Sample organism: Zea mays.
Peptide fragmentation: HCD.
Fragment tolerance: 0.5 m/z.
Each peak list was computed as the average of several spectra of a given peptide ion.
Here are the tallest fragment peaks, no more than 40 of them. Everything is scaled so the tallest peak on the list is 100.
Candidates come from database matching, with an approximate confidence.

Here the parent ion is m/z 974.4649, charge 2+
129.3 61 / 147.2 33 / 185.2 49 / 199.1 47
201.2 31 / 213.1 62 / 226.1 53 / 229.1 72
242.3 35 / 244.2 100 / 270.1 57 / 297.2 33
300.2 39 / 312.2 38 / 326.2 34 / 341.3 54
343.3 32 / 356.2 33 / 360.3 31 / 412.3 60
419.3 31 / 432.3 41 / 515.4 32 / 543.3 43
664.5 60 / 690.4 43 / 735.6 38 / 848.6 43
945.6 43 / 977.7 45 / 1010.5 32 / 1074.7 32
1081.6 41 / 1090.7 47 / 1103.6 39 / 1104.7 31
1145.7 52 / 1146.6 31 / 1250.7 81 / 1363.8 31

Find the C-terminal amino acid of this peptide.
K, lysine.

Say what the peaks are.
y1 at 147.2; a2 at 185.2; b2 at 213.1; a3 at 242.3; y2 at 244.2; b3 at 270.1; b4 at 341.3; b5 at 412.3; b6 at 543.3; b7 at 690.4; y9 at 945.6; y10 at 1074.7; y11 at 1145.7; y11 13C at 1146.6

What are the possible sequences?
  DPGAAMM[+15.9949]LAELAM[+15.9949]EAGLPK | good
  DPGAAM[+15.9949]MLAELAM[+15.9949]EAGLPK | speculative
Positional isomers that this scan does not fully resolve.

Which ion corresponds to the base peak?
What appears at m/z 244.2 is y2, namely the last 2 residues (PK), charge 1+.